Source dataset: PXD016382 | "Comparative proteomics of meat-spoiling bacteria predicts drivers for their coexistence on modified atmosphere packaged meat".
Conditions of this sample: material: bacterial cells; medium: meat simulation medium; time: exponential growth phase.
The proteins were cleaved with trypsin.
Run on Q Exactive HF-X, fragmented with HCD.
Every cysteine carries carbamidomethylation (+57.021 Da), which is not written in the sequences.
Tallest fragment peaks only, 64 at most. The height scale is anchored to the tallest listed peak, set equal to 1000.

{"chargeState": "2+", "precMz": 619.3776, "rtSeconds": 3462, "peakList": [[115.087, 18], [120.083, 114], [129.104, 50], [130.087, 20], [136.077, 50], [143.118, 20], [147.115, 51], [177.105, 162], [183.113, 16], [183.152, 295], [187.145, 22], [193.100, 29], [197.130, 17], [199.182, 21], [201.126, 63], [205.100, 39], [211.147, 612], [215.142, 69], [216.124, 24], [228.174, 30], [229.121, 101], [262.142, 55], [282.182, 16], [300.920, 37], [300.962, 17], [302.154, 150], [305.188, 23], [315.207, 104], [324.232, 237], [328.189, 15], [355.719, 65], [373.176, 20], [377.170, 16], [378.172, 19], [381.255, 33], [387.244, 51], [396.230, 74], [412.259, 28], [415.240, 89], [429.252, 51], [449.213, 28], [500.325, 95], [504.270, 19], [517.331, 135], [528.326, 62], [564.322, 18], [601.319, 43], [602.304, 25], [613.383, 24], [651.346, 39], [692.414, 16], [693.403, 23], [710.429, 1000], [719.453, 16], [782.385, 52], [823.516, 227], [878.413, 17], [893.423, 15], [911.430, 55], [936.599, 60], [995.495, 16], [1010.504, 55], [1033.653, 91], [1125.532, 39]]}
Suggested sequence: GFPLLPIANPAK
Confidence: 99%
Mods: none | Formula: C60H96N14O14 | Precursor error: +14.2 ppm | Matched intensity: 76% | Backbone bonds with an ion: 7 of 11 | From protein: Acetate--CoA ligase (CKN69_03055, A0A7Z8D253) | Observed mass: 1236.741 Da
Peak labels:
147.115: y1
315.207: y3
429.252: y4
710.429: y7
355.719: y7++
823.516: y8
412.259: y8++
936.599: y9
1033.653: y10
517.331: y10++
205.100: b2
302.154: b3
415.240: b4
528.326: b5
129.104: y1-H2O
130.087: y1-NH3
201.126: y2-NH3
693.403: y7-NH3
177.105: a2
387.244: a4
183.152: internal-PL-CO
211.147: internal-PL
324.232: internal-PLL
396.230: internal-PIAN
564.322: internal-PIANPA
120.083: imm(F)